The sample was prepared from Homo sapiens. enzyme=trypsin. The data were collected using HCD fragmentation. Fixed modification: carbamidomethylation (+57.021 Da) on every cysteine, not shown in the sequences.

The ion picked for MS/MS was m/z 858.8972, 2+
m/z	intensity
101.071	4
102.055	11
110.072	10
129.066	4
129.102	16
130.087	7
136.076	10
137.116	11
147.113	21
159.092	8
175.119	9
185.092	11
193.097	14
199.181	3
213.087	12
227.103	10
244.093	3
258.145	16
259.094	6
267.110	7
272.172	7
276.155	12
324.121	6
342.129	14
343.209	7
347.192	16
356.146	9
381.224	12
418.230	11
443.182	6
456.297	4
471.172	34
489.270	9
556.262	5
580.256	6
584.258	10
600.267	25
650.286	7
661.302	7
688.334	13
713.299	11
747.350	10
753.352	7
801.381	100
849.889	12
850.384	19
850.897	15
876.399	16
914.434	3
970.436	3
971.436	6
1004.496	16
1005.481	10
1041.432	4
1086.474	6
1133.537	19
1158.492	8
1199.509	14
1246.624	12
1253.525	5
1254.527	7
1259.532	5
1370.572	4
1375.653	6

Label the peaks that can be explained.
y_1+	147.11
y_2+	276.16
y_3+	347.19
y_4+	418.23
y_5+	489.27
y_7+	747.35
y_8+	876.40
y_9+	1004.50
y_10+	1133.54
y_11+	1246.62
y_12+	1375.65
y_12++	688.33
y_14++	801.38
b_2+	213.09
b_3+	342.13
b_4+	471.17
b_5+	584.26
b_6+	713.30
b_8+	970.44
b_11++	650.29
y_1-H2O+	129.10
y_1-NH3+	130.09
y_2-H2O+	258.15
b_3-H2O+	324.12
a_2+	185.09
a_5+	556.26
prec-H2O++	849.89
prec-NH3++	850.38
internal-PE	227.10
internal-EE	259.09
internal-PEE	356.15
E immonium	102.06

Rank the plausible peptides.
1. DPEEIEKEEQ[Deamidated]AAAEK	almost certain, 99%

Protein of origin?
Small ribosomal subunit protein uS2B (RPSA2, A0A8I5KQE6), residues 206 to 220 (not unique: other genes encoding it, 1).

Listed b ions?
b2, b3, b4, b5, b6, b8 and b11.